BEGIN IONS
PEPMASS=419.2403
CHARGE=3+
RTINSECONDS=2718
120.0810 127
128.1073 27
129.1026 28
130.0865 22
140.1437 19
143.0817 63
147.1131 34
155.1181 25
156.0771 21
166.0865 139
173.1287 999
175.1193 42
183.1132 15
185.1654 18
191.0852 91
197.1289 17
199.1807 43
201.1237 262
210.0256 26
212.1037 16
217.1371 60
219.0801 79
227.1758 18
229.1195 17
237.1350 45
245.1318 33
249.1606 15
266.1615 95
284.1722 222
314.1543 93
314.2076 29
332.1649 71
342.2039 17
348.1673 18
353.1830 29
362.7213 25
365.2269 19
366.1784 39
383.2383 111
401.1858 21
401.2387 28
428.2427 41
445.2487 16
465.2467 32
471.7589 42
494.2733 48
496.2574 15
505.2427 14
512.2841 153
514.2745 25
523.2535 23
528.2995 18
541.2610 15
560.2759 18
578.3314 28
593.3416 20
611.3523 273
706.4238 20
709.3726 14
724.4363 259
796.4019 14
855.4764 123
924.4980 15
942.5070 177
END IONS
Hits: {"SLLSMLVEVHK": "confident"}
PTMs: none
Mass error: -1.2 ppm
Share of listed intensity explained: 84%
Bonds covered: 9 of 10
Measured neutral mass: 1254.699 Da
Order not fixed by the main ion series: S1-L2
Fragment annotation:
173.1287: a2
611.3523: y5
201.1237: b2
724.4363: y6
284.1722: y2
942.5070: y8
512.2841: y4
855.4764: y7
383.2383: y3
266.1615: y2-H2O
314.1543: internal LSM-H2O
191.0852: internal SM-CO
219.0801: internal SM
332.1649: internal LSM
217.1371: internal ML-CO
494.2733: y4-H2O
237.1350: internal VH
199.1807: internal LL-CO
471.7589: y8++
428.2427: y7++
366.1784: internal EVH
147.1131: y1
245.1318: internal ML
465.2467: internal VEVH
314.2076: b3
129.1026: y1-H2O
401.2387: b4
514.2745: b5-H2O
362.7213: y6++
130.0865: y1-NH3
593.3416: y5-H2O
706.4238: y6-H2O
365.2269: y3-H2O
227.1758: internal LL
528.2995: y9++
348.1673: internal EVH-H2O
229.1195: internal VE
342.2039: internal LVE
445.2487: internal LLSM
924.4980: y8-H2O
183.1132: b2-H2O

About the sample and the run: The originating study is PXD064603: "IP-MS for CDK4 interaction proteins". Species of origin: Homo sapiens. Digestion: trypsin. Spectra were recorded on Orbitrap Fusion Lumos using HCD fragmentation.